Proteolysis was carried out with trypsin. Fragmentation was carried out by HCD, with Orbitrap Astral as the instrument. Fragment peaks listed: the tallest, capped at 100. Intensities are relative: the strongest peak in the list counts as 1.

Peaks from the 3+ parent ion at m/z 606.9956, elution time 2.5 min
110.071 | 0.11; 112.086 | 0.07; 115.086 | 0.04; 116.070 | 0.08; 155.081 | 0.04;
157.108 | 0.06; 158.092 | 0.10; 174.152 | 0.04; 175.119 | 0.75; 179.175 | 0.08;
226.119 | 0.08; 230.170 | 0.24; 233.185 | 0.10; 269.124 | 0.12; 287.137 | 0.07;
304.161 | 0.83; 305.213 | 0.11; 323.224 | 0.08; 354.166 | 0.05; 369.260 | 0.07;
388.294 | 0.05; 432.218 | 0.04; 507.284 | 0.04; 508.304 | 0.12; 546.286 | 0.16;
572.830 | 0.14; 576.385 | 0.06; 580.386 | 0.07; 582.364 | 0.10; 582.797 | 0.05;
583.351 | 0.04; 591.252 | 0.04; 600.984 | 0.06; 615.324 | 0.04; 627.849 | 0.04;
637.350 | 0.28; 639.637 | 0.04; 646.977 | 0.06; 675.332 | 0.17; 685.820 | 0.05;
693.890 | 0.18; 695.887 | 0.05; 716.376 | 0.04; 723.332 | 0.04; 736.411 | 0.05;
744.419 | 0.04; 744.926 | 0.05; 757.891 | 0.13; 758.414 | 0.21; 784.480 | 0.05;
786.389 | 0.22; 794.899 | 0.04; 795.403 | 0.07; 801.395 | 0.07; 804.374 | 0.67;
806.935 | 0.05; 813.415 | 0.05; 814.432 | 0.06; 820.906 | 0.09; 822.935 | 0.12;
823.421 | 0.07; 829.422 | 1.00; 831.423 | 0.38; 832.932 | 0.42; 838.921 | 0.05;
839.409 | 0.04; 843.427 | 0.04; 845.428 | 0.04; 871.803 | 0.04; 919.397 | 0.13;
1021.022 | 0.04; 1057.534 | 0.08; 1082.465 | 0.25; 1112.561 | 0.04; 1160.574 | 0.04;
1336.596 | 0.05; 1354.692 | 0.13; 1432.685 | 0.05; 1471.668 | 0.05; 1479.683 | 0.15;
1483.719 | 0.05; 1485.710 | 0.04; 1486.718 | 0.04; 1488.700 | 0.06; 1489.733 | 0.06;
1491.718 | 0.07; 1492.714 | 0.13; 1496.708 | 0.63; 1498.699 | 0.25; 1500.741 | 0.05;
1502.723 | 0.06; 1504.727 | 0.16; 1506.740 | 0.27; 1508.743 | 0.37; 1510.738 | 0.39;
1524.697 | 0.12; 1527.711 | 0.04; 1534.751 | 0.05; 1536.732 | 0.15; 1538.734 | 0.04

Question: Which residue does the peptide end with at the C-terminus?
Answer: Arginine, symbol R.

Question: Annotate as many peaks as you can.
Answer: Imm-R-NH3 = 112.086, y_1-H2O = 157.108, y_1-NH3 = 158.092, y_1 = 175.119, y_2-NH3 = 287.137, y_2 = 304.161, cleaved tag = 305.213, b_1(2+) = 369.260, b_3(2+) = 508.304, y_4 = 546.286, b_4(2+) = 572.830, precursor-H2O(3+) = 600.984, b_5(2+) = 637.350, y_5 = 675.332, b_6(2+) = 693.890, b_7(2+) = 758.414, y_6 = 804.374, b_8-NH3(2+) = 814.432, b_8(2+) = 822.935, y_7 = 919.397, y_8 = 1082.465

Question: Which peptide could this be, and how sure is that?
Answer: (tmtpro)-K(tmtpro)YDEELEER
Assignment confidence: 0.99
Not ruled out: -